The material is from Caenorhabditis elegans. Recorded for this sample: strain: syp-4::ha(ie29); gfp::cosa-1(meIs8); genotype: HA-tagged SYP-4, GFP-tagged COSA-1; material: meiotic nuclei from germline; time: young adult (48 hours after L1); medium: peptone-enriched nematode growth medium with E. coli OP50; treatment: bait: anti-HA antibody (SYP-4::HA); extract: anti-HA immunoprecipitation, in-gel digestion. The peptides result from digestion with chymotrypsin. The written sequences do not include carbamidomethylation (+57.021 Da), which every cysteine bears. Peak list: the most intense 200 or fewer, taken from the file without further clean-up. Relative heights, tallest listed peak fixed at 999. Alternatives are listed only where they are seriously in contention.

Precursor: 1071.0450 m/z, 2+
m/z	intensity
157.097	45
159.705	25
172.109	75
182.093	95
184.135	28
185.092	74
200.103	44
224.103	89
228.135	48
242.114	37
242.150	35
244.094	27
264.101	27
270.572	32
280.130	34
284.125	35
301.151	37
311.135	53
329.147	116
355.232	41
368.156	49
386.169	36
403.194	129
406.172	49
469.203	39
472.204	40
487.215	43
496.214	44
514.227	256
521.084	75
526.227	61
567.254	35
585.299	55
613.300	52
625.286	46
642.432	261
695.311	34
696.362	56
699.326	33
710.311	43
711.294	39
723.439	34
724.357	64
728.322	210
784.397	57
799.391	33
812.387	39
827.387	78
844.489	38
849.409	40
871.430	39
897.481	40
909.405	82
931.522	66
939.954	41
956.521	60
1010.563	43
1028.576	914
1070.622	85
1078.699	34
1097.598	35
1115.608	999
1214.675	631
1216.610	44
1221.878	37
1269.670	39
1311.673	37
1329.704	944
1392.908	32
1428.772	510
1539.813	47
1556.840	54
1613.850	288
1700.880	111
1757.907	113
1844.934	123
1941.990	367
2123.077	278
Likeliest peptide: QAPSGSGQVDVSPSSDRLQLL (very high, 99%)
Mods: none
Molecular formula: C89H149N27O34
Bond coverage: 14 of 20
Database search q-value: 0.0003
Taxon: Caenorhabditis elegans
Peaks accounted for:
157.097 internal PS-CO
172.109 a2
182.093 b2-H2O
185.092 internal PS
200.103 b2
224.103 internal PSG-H2O
228.135 internal QV
242.114 internal PSG
242.150 internal LQ
280.130 b3-NH3
329.147 internal PSGS
355.232 y3-H2O
386.169 internal PSGSG
514.227 internal PSGSGQ
567.254 b7-H2O
642.432 y5
695.311 b8-H2O
784.397 a9
812.387 b9
844.489 y7
909.405 b10-H2O
931.522 y8
939.954 b19-H2O(2+)
1010.563 y9-H2O
1028.576 y9
1097.598 y10-H2O
1115.608 y10
1214.675 y11
1329.704 y12
1428.772 y13
1539.813 y14-NH3
1556.840 y14
1613.850 y15
1700.880 y16
1757.907 y17
1844.934 y18
1941.990 y19